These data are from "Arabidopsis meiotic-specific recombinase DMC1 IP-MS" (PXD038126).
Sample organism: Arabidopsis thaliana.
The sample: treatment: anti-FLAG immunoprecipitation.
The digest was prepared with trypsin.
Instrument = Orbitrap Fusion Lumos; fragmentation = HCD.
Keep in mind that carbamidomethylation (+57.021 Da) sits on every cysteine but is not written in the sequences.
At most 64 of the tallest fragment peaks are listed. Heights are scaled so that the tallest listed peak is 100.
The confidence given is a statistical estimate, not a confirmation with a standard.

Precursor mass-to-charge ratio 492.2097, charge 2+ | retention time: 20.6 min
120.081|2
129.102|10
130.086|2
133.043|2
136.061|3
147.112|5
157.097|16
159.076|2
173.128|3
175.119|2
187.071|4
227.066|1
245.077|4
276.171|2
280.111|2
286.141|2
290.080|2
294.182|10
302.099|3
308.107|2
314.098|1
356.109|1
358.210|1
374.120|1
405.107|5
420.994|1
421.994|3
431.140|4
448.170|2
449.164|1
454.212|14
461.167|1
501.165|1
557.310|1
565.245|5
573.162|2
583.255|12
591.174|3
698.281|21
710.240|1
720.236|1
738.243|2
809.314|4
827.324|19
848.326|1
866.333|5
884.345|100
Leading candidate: VGEDECFK (99%)
Modified residues: only the fixed ones
Mass error: -1.8 ppm
Explained intensity: 89%
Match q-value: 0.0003
Annotation:
imm(F)	120.081
a2	129.102
y1-NH3	130.086
imm(C(cam))	133.043
y1	147.112
b2	157.097
GE-CO internal	159.076
GE internal	187.071
ED-H2O internal	227.066
ED internal	245.077
y2-H2O	276.171
CF-CO internal	280.111
b3	286.141
EC internal	290.080
y2	294.182
GED internal	302.099
CF internal	308.107
EDE-H2O internal	356.109
EDE internal	374.120
DEC internal	405.107
GEDE internal	431.140
y3	454.212
y4-H2O	565.245
y4	583.255
y5	698.281
y6-H2O	809.314
y6	827.324
y7-H2O	866.333
y7	884.345